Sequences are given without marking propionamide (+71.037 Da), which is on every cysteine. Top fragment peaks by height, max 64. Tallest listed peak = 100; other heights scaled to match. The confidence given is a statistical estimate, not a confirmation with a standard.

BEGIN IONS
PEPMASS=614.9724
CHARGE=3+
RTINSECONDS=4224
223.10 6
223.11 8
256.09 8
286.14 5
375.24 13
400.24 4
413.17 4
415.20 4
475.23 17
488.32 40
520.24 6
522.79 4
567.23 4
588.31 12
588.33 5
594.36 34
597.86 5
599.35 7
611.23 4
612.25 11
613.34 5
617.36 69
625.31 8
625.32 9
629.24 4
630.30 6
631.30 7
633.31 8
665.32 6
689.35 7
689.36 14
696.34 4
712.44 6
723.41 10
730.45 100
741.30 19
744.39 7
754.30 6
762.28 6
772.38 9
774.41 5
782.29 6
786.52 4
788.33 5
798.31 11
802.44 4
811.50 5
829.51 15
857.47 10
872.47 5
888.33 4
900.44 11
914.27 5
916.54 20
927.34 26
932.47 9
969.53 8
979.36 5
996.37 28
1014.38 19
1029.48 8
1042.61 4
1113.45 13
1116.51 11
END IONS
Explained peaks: 375.24: y_3+ | 488.32: y_4+ | 617.36: y_5+ | 730.45: y_6+ | 829.51: y_7+ | 916.54: y_8+ | 612.25: b_5+ | 741.30: b_6+ | 798.31: b_7+ | 927.34: b_8+ | 1014.38: b_9+ | 1113.45: b_10+ | 599.35: y_5-H2O+ | 712.44: y_6-H2O+ | 811.50: y_7-H2O+ | 996.37: b_9-H2O+ | 413.17: PEEG internal | 629.24: PEEGES internal
Assignment: CPNPEEGESVLELSLR
P(correct): 99%
Mods: only the fixed ones | Molecular formula: C77H127N21O29S | Precursor mass error: +6.7 ppm | Explained intensity: 55% | Bond coverage: 9 of 15 | Source protein: Glucose 1,6-bisphosphate synthase (PGM2L1, Q6PCE3)

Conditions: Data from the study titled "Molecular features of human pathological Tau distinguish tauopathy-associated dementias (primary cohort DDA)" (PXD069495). Origin (species): Homo sapiens. Sample details: material: cerebral cortex; clinical group: chronic traumatic encephalopathy; extract: sarkosyl-insoluble fraction. The proteins underwent trypsin digestion. Mass spectrometer: timsTOF Pro.